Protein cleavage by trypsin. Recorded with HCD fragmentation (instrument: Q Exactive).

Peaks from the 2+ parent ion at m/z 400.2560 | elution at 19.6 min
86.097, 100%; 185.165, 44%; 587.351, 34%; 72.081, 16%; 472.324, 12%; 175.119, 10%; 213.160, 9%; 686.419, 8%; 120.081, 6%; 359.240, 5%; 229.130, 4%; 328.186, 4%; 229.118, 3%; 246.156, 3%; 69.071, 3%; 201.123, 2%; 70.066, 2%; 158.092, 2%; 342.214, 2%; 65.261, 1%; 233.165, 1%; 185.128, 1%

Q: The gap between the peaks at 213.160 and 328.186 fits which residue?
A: The gap comes to 115.026. The residue that fits is aspartate (D), residue mass 115.027.

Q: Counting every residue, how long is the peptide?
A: A total of 7 residues.

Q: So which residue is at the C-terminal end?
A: Arginine, written R.

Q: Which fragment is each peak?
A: y1 at 175.119, y2 at 246.156, y3 at 359.240, y4 at 472.324, y5 at 587.351, y6 at 686.419, b2 at 213.160, b3 at 328.186, y1-NH3 at 158.092, y2-NH3 at 229.130, y3-NH3 at 342.214, a2 at 185.165, internal-IA at 185.128, internal-DI-CO at 201.123, internal-DI at 229.118, V immonium at 72.081, L/I immonium at 86.097

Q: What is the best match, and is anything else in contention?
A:
1. IVDIIAR (98%)

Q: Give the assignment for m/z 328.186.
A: m/z 328.186 is b3: the first 3 residues (IVD), charge 1+.

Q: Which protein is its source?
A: GTP cyclohydrolase 1 (folE, A3DHH6, Acetivibrio thermocellus), residues 107 to 113; number of other genes with the same peptide: 2.

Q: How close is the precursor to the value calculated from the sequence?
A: The calculated m/z equals 400.2554; accordingly, the error equals +1.4 ppm.

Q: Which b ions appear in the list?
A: b2 and b3.